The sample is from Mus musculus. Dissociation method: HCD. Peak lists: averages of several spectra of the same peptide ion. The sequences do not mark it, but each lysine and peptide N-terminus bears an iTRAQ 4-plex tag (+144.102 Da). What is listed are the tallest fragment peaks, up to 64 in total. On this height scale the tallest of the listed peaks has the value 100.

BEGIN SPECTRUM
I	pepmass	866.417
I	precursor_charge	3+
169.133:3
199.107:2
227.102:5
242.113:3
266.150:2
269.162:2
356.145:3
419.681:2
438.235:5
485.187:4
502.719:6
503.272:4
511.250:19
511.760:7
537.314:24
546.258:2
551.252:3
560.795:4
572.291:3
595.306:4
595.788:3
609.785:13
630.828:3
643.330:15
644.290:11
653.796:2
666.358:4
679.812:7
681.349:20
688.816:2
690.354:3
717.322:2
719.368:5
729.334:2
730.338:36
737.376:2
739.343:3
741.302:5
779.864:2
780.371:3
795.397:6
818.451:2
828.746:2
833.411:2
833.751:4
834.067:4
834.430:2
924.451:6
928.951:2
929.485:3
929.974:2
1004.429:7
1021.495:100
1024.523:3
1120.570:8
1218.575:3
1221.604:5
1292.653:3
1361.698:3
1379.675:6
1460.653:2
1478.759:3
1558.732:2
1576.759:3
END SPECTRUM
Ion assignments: 1021.495 [y9], 730.338 [b13-H2O++], 537.314 [y5], 681.349 [y13-H2O++], 511.250 [y9++], 643.330 [b5-H3PO4], 609.785 [b10++], 644.290 [b11-H2O++], 1120.570 [y10], 1004.429 [b8-H2O], 511.760 [y9++ isotope], 679.812 [b12-H2O++], 502.719 [b8-H2O++], 1379.675 [y13], 924.451 [y8], 795.397 [y7], 741.302 [b5], 1221.604 [y11], 227.102 [internal PE], 503.272 [b3], 833.751 [p-H3PO4+++], 485.187 [internal PEEE], 560.795 [y10++], 666.358 [y6], 739.343 [b13++], 1218.575 [b10], 780.371 [b14-NH3++], 572.291 [b4-H3PO4], 356.145 [internal PEE], 1292.653 [y12], 1361.698 [y13-H2O], 1576.759 [b14], 551.252 [b9-H2O++], 690.354 [y13++], 1478.759 [y14], 688.816 [b12++], 779.864 [b14-H2O++], 266.150 [internal APP], 1460.653 [b13-NH3], 269.162 [y5++], 199.107 [internal PE-CO], 419.681 [b6++], 928.951 [y18++], 1558.732 [b14-H2O]
Ranked matches:
#1 RSDS(+79.97)APPSPVSATVPEEEPPAPR (95%)
PTMs: phosphorylation on S4
Molecular formula: C105[13C]3H174N30[15N]O41P
Calculated mass: 2596.2292 Da
Matched intensity: 87%
Taxon: Mus musculus
Residues whose order the peaks leave open: R1-D3, S4-A5, P7-P9, P19-R23